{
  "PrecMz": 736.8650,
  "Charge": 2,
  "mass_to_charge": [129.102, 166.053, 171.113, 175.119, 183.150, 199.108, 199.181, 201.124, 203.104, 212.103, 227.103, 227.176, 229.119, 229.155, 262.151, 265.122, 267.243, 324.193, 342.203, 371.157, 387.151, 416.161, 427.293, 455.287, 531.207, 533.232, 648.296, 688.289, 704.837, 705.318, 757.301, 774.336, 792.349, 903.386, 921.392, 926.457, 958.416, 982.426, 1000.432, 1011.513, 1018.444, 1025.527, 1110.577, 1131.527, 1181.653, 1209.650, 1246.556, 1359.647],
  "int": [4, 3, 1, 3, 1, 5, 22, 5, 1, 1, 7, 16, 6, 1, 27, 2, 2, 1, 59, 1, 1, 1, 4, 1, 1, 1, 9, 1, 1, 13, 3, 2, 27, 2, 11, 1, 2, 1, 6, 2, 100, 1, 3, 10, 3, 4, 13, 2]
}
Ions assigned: 175.119 y1, 262.151 y2, 648.296 y6, 705.318 y7, 792.349 y8, 921.392 y9, 1018.444 y10, 1131.527 y11, 1246.556 y12, 1359.647 y13, 227.176 b2, 342.203 b3, 455.287 b4, 533.232 y5-H2O, 688.289 y7-NH3, 774.336 y8-H2O, 903.386 y9-H2O, 1000.432 y10-H2O, 324.193 b3-H2O, 199.181 a2, 427.293 a4, 199.108 PE-CO internal, 201.124 LD-CO internal, 227.103 PE internal, 229.119 LD internal, 371.157 PESG internal, 387.151 PSSD internal
Match: ILDLPESGPSSDSR
Reliability: high, 99%
Mods: none; Monoisotopic mass: 1471.7155 Da; Share of listed intensity explained: 90%; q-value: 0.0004; Species: Caenorhabditis elegans; Neutral mass: 1471.715 Da; Cleavage: one end was not made by the enzyme; Order not fixed by the main ion series: P9-D12

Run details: The material is from Caenorhabditis elegans. Conditions of this sample: strain: syp-4::ha(ie29); gfp::cosa-1(meIs8); genotype: HA-tagged SYP-4, GFP-tagged COSA-1; material: meiotic nuclei from germline; time: young adult (48 hours after L1); medium: peptone-enriched nematode growth medium with E. coli OP50; treatment: bait: anti-HA antibody (SYP-4::HA); extract: anti-HA immunoprecipitation, in-gel digestion. Digestion of the proteins employed chymotrypsin.